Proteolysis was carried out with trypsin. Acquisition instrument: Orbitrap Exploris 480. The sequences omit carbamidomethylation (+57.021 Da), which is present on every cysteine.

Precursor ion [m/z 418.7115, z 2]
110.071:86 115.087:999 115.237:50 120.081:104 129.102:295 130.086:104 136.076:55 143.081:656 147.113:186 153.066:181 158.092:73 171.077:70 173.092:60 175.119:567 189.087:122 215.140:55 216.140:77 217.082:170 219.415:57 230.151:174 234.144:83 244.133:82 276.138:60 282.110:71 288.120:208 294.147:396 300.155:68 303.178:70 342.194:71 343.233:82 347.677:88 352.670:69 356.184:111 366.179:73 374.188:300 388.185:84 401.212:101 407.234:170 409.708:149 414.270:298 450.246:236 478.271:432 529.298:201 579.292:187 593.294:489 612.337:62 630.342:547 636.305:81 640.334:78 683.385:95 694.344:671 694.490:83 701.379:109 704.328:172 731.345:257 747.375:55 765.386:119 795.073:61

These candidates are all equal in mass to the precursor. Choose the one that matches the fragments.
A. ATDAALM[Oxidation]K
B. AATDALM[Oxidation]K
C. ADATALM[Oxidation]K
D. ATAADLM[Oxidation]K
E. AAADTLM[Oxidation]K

B
b and y ions matched in the spectrum: 7 for A, 10 for B, 5 for C, 7 for D and 7 for E.

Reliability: 99%
Labelled peaks:
m/z 115.087: a2
m/z 129.102: y1-H2O
m/z 130.086: y1-NH3
m/z 143.081: b2
m/z 147.113: y1
m/z 173.092: internal AT
m/z 189.087: internal TD-CO
m/z 217.082: internal TD
m/z 230.151: y2-CH4SO
m/z 244.133: b3
m/z 276.138: y2-H2O
m/z 288.120: internal ATD
m/z 294.147: y2
m/z 300.155: internal DAL
m/z 343.233: y3-CH4SO
m/z 347.677: y6++
m/z 374.188: y7-H2O++
m/z 407.234: y3
m/z 409.708: parent-H2O++
m/z 414.270: y4-CH4SO
m/z 478.271: y4
m/z 529.298: y5-CH4SO
m/z 593.294: y5
m/z 630.342: y6-CH4SO
m/z 694.344: y6
m/z 701.379: y7-CH4SO
m/z 747.375: y7-H2O
m/z 765.386: y7